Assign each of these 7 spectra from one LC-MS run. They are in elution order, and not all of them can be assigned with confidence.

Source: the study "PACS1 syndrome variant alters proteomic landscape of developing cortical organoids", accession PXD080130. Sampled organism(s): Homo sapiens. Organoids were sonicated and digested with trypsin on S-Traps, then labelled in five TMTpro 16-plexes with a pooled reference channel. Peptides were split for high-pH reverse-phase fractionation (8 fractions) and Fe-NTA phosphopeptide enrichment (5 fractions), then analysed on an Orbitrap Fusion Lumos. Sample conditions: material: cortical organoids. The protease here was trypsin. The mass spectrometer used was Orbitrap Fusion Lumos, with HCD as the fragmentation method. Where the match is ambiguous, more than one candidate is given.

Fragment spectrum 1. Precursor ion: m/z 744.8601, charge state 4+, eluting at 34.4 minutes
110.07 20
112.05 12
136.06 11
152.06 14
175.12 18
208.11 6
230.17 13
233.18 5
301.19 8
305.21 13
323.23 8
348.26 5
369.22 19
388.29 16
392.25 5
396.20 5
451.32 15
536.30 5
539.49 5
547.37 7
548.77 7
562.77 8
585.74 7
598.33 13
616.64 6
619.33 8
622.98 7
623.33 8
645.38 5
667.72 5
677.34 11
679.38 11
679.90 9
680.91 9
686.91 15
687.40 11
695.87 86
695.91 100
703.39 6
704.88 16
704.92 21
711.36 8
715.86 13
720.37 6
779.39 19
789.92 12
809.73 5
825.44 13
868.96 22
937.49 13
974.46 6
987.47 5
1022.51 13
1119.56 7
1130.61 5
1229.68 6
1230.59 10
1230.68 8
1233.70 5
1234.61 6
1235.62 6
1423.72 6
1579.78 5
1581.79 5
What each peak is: 110.07 = imm H; 175.12 = y1; 305.21 = tag ion; 536.30 = b3; 598.33 = y5; 623.33 = b4; 645.38 = y9²⁺; 720.37 = p-H3PO4⁴⁺; 779.39 = b6-H3PO4; 789.92 = y12²⁺; 825.44 = y13²⁺; 868.96 = y14²⁺; 937.49 = y15²⁺
Shortlist:
1. (tmtpro)-GSSSSS(ph)PEHSASSDSTK(tmtpro)APQTPR [0.65]
2. (tmtpro)-GSSSS(ph)SPEHSASSDSTK(tmtpro)APQTPR [0.25]
Protein match: Ubiquitin carboxyl-terminal hydrolase 36 (USP36, Q9P275) | Protein positions: 609-631 | Precursor neutral mass: 2975.411 Da

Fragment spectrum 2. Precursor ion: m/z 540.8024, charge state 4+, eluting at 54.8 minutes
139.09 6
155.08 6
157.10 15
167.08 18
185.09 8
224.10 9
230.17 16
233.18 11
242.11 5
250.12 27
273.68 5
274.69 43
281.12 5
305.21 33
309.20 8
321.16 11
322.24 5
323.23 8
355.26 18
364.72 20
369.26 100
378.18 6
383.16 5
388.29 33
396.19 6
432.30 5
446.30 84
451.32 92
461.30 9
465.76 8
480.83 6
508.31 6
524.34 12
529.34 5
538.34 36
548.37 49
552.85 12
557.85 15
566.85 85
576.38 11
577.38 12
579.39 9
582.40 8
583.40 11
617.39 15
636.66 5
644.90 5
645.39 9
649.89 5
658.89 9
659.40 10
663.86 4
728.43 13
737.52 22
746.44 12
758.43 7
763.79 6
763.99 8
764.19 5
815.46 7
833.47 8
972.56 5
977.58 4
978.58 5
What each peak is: 155.08 = internal PG; 157.10 = internal PS-CO; 167.08 = internal PS-H2O; 185.09 = internal PS; 224.10 = internal GPS-H2O; 242.11 = internal GPS; 274.69 = y2²⁺; 305.21 = tag ion; 309.20 = y3-H3PO4²⁺; 369.26 = b1²⁺; 396.19 = internal PGPSG; 446.30 = b3²⁺; 451.32 = y1; 465.76 = y6-H3PO4²⁺; 529.34 = b5-H2O²⁺; 538.34 = b5²⁺; 548.37 = y2; 557.85 = b6-H2O²⁺; 566.85 = b6²⁺; 617.39 = y3-H3PO4; 649.89 = b8-H2O²⁺; 658.89 = b8²⁺; 659.40 = b8²⁺ M+1; 737.52 = b1; 746.44 = y4-H3PO4; 833.47 = y5-H3PO4
Shortlist:
1. (tmtpro)-K(tmtpro)PGPSGPSES(ph)PK(tmtpro) [0.99]
Theoretical neutral mass: 2159.1809 Da | Bond coverage: 7 of 11 | Protein match: Chromosome alignment-maintaining phosphoprotein 1 (CHAMP1, Q96JM3) | Protein positions: 498-509 | Precursor neutral mass: 2159.180 Da

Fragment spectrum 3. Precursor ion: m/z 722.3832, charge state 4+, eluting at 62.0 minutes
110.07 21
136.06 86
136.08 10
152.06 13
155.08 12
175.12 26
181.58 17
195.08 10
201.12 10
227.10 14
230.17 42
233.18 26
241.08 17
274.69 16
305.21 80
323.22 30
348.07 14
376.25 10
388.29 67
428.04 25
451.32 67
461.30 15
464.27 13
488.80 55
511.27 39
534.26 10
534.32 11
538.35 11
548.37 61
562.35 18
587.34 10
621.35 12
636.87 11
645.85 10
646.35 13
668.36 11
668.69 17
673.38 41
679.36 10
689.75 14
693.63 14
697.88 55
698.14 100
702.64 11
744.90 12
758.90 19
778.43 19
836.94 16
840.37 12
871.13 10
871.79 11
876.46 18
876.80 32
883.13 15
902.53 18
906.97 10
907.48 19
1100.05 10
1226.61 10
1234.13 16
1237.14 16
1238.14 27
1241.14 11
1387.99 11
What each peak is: 305.21 = tag ion; 451.32 = y1; 488.80 = y6²⁺; 511.27 = b7²⁺; 534.32 = b3; 587.34 = y9-H3PO4²⁺; 621.35 = b4; 636.87 = y10-H3PO4²⁺; 645.85 = b10²⁺; 646.35 = b10²⁺ M+1; 697.88 = p-H3PO4⁴⁺; 698.14 = p-H3PO4⁴⁺ M+1; 758.90 = b12²⁺; 778.43 = y13-H3PO4²⁺; 836.94 = b14²⁺; 906.97 = b16-H3PO4²⁺; 907.48 = b16-H3PO4²⁺ M+1
Shortlist:
1. (tmtpro)-SAASREDLVGPEVGAS(ph)PQSGRK(tmtpro) [0.90]
Theoretical neutral mass: 2885.4893 Da | Bond coverage: 8 of 21 | Protein match: Ras-specific guanine nucleotide-releasing factor RalGPS2 (RALGPS2, Q86X27) | Protein positions: 293-314 | Precursor neutral mass: 2885.504 Da

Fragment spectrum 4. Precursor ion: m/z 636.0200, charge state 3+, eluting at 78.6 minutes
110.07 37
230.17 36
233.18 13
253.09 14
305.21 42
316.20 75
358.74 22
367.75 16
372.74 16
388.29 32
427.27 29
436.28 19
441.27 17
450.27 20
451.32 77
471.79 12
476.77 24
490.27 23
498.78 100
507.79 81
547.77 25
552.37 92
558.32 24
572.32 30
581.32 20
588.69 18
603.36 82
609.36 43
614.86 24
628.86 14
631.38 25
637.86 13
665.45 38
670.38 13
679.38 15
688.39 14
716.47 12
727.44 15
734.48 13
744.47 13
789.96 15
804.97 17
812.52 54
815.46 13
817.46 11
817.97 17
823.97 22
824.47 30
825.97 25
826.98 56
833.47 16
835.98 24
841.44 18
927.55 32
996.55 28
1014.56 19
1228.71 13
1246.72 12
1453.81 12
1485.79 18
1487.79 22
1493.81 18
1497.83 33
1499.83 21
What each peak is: 110.07 = imm H; 253.09 = internal HD; 305.21 = tag ion; 316.20 = b3-H3PO4²⁺; 372.74 = b4-H3PO4²⁺; 441.27 = b5-H3PO4²⁺; 451.32 = y1; 498.78 = b6-H3PO4²⁺; 547.77 = b6²⁺; 552.37 = y2; 572.32 = b7-H3PO4²⁺; 603.36 = p-H3PO4³⁺; 628.86 = b8-H3PO4²⁺; 631.38 = b3-H3PO4; 665.45 = y3; 679.38 = b9-H3PO4²⁺; 744.47 = b4-H3PO4; 812.52 = y4; 927.55 = y5; 996.55 = b6-H3PO4; 1246.72 = y8-H3PO4
Shortlist:
1. (tmtpro)-RTS(ph)IHDFLTK(tmtpro) [0.85]
2. (tmtpro)-RT(ph)SIHDFLTK(tmtpro) [0.10]
Theoretical neutral mass: 1905.0370 Da | Bond coverage: 5 of 9 | Protein match: Girdin (CCDC88A, Q3V6T2) | Protein positions: 1818-1827 | Precursor neutral mass: 1905.038 Da

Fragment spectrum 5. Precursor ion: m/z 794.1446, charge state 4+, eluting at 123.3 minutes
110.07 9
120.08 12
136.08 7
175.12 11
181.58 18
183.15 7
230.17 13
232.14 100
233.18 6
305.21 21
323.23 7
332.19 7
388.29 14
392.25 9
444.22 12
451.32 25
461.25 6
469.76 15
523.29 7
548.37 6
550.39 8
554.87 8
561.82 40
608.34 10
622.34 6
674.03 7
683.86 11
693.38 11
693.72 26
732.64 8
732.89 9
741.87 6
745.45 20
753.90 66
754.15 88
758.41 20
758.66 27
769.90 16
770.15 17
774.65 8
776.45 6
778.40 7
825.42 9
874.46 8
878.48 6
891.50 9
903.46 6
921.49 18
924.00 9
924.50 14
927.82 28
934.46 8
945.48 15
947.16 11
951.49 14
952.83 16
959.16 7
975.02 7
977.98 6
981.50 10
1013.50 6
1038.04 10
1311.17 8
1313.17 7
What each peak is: 120.08 = imm F; 175.12 = y1; 232.14 = y2; 305.21 = tag ion; 392.25 = b1; 444.22 = y4; 461.25 = y8-NH3²⁺; 469.76 = y8²⁺; 561.82 = y10²⁺; 608.34 = b3-H3PO4; 683.86 = y12²⁺; 693.38 = y18³⁺; 693.72 = y18³⁺ M+1; 921.49 = y8-NH3; 924.00 = y16-NH3²⁺; 924.50 = y16-NH3²⁺ M+1
Shortlist:
1. (tmtpro)-SFS(ph)M(ox)QDLTLIRDEDALPLQRPDGR [0.80]
Precursor neutral mass: 3172.549 Da

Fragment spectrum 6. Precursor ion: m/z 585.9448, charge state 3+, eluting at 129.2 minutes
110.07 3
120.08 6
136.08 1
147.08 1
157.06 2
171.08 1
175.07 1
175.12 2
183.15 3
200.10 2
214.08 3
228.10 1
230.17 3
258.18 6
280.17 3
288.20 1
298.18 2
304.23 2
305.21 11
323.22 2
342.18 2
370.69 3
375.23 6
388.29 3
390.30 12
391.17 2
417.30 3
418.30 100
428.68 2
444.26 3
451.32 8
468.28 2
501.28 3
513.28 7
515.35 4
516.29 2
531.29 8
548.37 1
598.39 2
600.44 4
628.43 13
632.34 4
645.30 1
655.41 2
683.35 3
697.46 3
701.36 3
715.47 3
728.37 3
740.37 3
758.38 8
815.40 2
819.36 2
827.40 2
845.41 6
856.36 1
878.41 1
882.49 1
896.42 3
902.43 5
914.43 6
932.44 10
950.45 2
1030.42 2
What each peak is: 147.08 = internal SS-CO; 157.06 = internal SS-H2O; 175.07 = internal SS; 280.17 = internal PIS-H2O; 288.20 = y2; 298.18 = internal PIS; 305.21 = tag ion; 375.23 = y3; 390.30 = a1; 418.30 = b1; 428.68 = y8-H3PO4²⁺; 444.26 = y4-H3PO4; 515.35 = b2; 531.29 = y5-H3PO4; 600.44 = a3; 628.43 = b3; 632.34 = y6-H3PO4; 697.46 = b4-H2O; 715.47 = b4; 856.36 = y8-H3PO4; 878.41 = p²⁺; 1030.42 = y10-H3PO4
Shortlist:
1. (tmtpro)-LPISSGS(ph)TSS(ph)SRI [0.60]
2. (tmtpro)-LPISSGS(ph)TS(ph)SSRI [0.20]
3. (tmtpro)-LPISS(ph)GSTSS(ph)SRI [0.05]
Protein match: Adhesion G-protein coupled receptor G1 (ADGRG1, Q9Y653) | Protein positions: 681-693 | Precursor neutral mass: 1754.813 Da

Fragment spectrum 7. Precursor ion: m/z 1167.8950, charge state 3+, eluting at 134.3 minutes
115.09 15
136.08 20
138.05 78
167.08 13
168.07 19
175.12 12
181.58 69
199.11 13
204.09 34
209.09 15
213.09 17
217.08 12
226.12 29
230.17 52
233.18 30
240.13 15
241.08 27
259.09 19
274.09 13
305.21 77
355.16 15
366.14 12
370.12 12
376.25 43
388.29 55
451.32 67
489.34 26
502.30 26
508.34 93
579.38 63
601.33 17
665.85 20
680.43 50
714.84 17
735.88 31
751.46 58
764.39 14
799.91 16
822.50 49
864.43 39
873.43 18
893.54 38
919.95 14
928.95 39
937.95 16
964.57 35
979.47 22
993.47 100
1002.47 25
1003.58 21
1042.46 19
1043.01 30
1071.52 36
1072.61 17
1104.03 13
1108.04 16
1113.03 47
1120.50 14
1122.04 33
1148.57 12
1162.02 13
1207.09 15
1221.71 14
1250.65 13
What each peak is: 241.08 = internal EE-H2O; 259.09 = internal EE; 305.21 = tag ion; 376.25 = b1; 451.32 = y1; 489.34 = b2; 502.30 = b7²⁺; 508.34 = y2; 579.38 = y3; 601.33 = b9-H3PO4²⁺; 665.85 = b10-H3PO4²⁺; 680.43 = y4; 714.84 = b10²⁺; 751.46 = y5; 822.50 = y6; 873.43 = b15-H3PO4²⁺; 893.54 = y7; 937.95 = b16-H3PO4²⁺; 964.57 = y8; 993.47 = y18-NH3²⁺; 1002.47 = b17-H3PO4²⁺; 1003.58 = b7; 1042.46 = b17-H2O²⁺; 1072.61 = b8-H3PO4; 1120.50 = b19-H2O²⁺
Shortlist:
1. (tmtpro)-AISVRGDS(ph)EEASGAEEEVGT(ph)VAAAATAGK(tmtpro) [0.65]
2. (tmtpro)-AISVRGDS(ph)EEAS(ph)GAEEEVGTVAAAATAGK(tmtpro) [0.35]
Protein match: Sal-like protein 2 (SALL2, Q9Y467) | Protein positions: 795-823 | Precursor neutral mass: 3500.663 Da